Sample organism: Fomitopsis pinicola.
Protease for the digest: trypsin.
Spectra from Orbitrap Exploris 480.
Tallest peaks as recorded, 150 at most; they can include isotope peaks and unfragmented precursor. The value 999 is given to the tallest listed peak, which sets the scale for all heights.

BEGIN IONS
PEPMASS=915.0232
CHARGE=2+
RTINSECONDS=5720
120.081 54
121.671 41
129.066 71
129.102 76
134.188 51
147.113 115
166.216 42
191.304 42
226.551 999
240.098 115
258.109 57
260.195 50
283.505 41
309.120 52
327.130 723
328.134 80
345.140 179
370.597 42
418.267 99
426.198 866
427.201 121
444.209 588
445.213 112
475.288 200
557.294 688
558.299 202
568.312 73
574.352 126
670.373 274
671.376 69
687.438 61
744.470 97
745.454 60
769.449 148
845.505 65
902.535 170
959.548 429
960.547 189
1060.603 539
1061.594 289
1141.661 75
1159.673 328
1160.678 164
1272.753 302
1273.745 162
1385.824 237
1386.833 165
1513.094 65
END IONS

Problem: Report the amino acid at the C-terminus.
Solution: Residue: lysine (K).

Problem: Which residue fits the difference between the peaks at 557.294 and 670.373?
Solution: The residue mass of leucine or isoleucine (L/I) is 113.084, which matches the gap of 113.079.

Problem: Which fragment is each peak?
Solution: y1 147.11; y2 260.20; y4 418.27; y5 475.29; y6 574.35; y7 687.44; y8 744.47; y9 845.51; y10 902.54; y11 959.55; y12 1060.60; y13 1159.67; y14 1272.75; y15 1385.82; b2 258.11; b3 345.14; b4 444.21; b5 557.29; b6 670.37; b7 769.45; y1-H2O 129.10; y13-H2O 1141.66; b2-H2O 240.10; b3-H2O 327.13; b4-H2O 426.20; b3-H2O isotope 328.13; b4-H2O isotope 427.20; b4 isotope 445.21; b5 isotope 558.30; b6 isotope 671.38; y11 isotope 960.55; y13 isotope 1160.68; y15 isotope 1386.83

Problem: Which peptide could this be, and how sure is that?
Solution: [Acetyl]-SQSVILVTGGTGLVGSAIK 99%

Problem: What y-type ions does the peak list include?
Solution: y1, y2, y4, y5, y6, y7, y8, y9, y10, y11, y12, y13, y14 and y15.

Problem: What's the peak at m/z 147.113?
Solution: The signal at m/z 147.113 corresponds to y1, namely the last residue (K), charge 1+.

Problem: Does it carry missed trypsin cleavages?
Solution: Missed sites: 0.

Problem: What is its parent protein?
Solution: GDP-L-fucose synthase (FOMPIDRAFT_1122425, S8E779, Fomitopsis schrenkii), residues 2 to 20.